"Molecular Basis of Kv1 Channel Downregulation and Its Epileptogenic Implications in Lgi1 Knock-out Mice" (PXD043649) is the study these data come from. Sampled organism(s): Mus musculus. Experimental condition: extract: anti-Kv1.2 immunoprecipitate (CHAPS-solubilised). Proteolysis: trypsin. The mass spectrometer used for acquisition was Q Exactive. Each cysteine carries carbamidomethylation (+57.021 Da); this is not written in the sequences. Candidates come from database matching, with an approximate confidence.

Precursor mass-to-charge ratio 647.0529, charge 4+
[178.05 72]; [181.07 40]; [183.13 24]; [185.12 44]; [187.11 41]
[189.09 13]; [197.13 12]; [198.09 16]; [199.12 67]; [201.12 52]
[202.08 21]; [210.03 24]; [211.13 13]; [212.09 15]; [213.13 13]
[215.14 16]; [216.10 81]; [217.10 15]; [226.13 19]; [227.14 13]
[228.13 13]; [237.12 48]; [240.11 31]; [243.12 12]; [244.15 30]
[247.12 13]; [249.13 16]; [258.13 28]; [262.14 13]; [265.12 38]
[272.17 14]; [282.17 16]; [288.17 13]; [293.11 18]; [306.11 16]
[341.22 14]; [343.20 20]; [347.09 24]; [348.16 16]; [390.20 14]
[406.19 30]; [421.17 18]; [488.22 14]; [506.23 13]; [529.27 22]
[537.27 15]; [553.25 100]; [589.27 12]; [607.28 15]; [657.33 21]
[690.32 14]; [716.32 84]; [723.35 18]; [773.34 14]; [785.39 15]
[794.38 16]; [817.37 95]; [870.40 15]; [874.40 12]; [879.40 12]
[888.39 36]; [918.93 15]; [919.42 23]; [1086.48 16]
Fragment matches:
- y3 +NEK, 390.20
- y4 +F, 537.27
- y6 +AW, 794.38
- y14^3+, 589.27
- y15^2+ +A, 918.93
- b2 +SQ, 216.10
- y14-H2O^2+, 874.40
- b2-H2O, 198.09
- y15^2+ iso1, 919.42
ID: SQYEQLAEQN[Deamidated]RKDAEAWFNEK
P(correct): 0.55
Alternative assignments: SQYEQLAEQ[Deamidated]NRKDAEAWFNEK - 0.15
These differ only in where the modification sits.